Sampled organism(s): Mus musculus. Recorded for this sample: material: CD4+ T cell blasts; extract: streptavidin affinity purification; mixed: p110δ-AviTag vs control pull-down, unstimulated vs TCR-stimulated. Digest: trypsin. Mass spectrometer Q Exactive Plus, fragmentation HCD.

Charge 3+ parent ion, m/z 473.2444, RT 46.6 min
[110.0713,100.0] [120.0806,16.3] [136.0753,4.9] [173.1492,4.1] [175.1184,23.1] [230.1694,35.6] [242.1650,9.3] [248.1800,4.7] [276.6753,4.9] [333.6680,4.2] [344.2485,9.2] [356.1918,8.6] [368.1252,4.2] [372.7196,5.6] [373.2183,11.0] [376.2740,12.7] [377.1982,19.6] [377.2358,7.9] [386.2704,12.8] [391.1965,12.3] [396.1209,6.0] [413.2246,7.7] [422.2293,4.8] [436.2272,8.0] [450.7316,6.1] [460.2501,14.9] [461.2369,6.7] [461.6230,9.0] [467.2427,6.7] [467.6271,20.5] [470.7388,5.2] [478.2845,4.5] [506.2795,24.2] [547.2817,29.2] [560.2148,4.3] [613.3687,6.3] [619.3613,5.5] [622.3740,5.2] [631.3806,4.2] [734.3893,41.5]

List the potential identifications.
{"[TMT6plex]-FELDHSSPTR": 0.99}

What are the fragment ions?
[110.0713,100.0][imm. H] [120.0806,16.3][imm. F] [136.0753,4.9][n/a] [173.1492,4.1][n/a] [175.1184,23.1][y1] [230.1694,35.6][tag ion] [242.1650,9.3][n/a] [248.1800,4.7][n/a] [276.6753,4.9][n/a] [333.6680,4.2][y6-H2O++] [344.2485,9.2][n/a] [356.1918,8.6][y3-NH3] [368.1252,4.2][n/a] [372.7196,5.6][n/a] [373.2183,11.0][y3] [376.2740,12.7][n/a] [377.1982,19.6][n/a] [377.2358,7.9][b1] [386.2704,12.8][n/a] [391.1965,12.3][n/a] [396.1209,6.0][n/a] [413.2246,7.7][n/a] [422.2293,4.8][n/a] [436.2272,8.0][b5++] [450.7316,6.1][n/a] [460.2501,14.9][y4] [461.2369,6.7][n/a] [461.6230,9.0][n/a] [467.2427,6.7][precursor-H2O+++] [467.6271,20.5][n/a] [470.7388,5.2][b6-H2O++] [478.2845,4.5][a2] [506.2795,24.2][b2] [547.2817,29.2][y5] [560.2148,4.3][n/a] [613.3687,6.3][n/a] [619.3613,5.5][b3] [622.3740,5.2][n/a] [631.3806,4.2][n/a] [734.3893,41.5][b4]

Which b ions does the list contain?
b1, b2, b3, b4 and b5.